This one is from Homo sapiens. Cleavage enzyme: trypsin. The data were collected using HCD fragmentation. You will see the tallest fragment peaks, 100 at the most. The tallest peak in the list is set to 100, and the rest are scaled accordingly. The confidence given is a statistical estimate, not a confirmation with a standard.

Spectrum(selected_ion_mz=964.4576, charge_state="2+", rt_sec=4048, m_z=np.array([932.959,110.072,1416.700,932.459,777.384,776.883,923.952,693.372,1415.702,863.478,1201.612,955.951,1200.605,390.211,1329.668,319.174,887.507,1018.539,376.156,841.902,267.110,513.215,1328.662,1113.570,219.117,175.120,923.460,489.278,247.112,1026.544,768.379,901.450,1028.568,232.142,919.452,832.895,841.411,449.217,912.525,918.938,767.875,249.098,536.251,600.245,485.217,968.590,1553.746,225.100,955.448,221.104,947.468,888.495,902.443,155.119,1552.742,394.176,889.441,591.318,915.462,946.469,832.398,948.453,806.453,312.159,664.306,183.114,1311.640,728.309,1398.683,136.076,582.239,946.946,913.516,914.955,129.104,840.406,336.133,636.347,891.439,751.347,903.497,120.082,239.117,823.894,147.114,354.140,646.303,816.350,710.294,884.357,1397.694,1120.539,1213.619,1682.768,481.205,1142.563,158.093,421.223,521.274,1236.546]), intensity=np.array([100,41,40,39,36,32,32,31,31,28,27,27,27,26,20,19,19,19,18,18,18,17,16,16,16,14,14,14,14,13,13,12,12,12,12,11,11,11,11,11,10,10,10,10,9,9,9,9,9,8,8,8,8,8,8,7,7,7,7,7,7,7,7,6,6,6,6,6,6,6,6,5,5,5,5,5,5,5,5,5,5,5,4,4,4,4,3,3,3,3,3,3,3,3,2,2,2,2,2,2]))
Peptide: M(+15.99)VEHSQSSYGLGFVASGR
Confidence: 0.99
Chemical formula: C82H126N24O28S; Theoretical neutral mass: 1926.8894 Da; Mass error: +5.8 ppm; Bonds covered: 16 of 17; Order taken from the database: M1-V2
Identified fragments: imm(H) (110.072) | y14 isotope (1416.700) | precursor-CH4SO++ (932.459) | y15++ isotope (777.384) | y15++ (776.883) | y7 (693.372) | y14 (1415.702) | y9 (863.478) | y12 isotope (1201.612) | precursor-NH3++ (955.951) | y12 (1200.605) | y4 (390.211) | y13 isotope (1329.668) | y3 (319.174) | b3 (376.156) | internal-EH (267.110) | b4 (513.215) | y13 (1328.662) | y11 (1113.570) | a2 (219.117) | y1 (175.120) | y5 (489.278) | b2 (247.112) | y10 (1026.544) | y15-NH3++ (768.379) | y2 (232.142) | y16-NH3++ (832.895) | y16++ (841.411) | b4-CH4SO (449.217) | y15-H2O++ (767.875) | internal-EH-H2O (249.098) | b5-CH4SO (536.251) | b5 (600.245) | a4 (485.217) | y15 isotope (1553.746) | internal-HS (225.100) | precursor-H2O++ (955.448) | y15 (1552.742) | y16-H2O++ (832.398) | y8 (806.453) | b3-CH4SO (312.159) | b6-CH4SO (664.306) | b2-CH4SO (183.114) | y13-NH3 (1311.640) | b6 (728.309) | y14-NH3 (1398.683) | imm(Y) (136.076) | b5-H2O (582.239) | internal-EHS-H2O (336.133) | y6 (636.347) | imm(F) (120.082) | internal-EH-CO (239.117) | internal-EHS (354.140) | b6-H2O (710.294) | b8-H2O (884.357) | y14-H2O (1397.694) | y1-NH3 (158.093)